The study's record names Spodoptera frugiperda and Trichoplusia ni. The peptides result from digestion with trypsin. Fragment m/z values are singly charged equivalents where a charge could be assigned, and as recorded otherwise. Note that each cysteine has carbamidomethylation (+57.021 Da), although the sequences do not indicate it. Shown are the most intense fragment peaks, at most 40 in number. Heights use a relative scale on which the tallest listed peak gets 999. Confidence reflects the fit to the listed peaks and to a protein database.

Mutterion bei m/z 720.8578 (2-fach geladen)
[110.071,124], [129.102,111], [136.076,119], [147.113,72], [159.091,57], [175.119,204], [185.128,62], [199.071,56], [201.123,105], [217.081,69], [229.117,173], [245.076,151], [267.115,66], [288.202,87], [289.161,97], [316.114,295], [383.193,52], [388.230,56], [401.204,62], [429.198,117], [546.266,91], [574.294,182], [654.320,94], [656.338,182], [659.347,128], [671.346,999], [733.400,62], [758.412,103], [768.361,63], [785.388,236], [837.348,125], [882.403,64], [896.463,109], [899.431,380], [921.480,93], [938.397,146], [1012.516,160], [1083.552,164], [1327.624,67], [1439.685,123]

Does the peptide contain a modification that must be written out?
Yes, this peptide has deamidation on N2.

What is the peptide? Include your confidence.
IN[Deamidated]EALNNPPTSGGR
Estimated probability: 99%

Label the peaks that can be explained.
175.119 (y1 +R), 289.161 (y3 +GG), 574.294 (y6 +PTS), 671.346 (y7 +P), 785.388 (y8 +N), 899.431 (y9 +N), 1012.516 (y10 +L), 1083.552 (y11 +A), 1327.624 (y13 +N[Deamidated]E), 229.117 (b2 +IN[Deamidated]), 429.198 (b4 +EA), 654.320 (y7-NH3), 768.361 (y8-NH3), 882.403 (y9-NH3), 201.123 (a2), 401.204 (a4), 185.128 (internal AL), 217.081 (internal N[Deamidated]E-CO), 245.076 (internal N[Deamidated]E), 316.114 (internal N[Deamidated]EA), 383.193 (internal PPTS)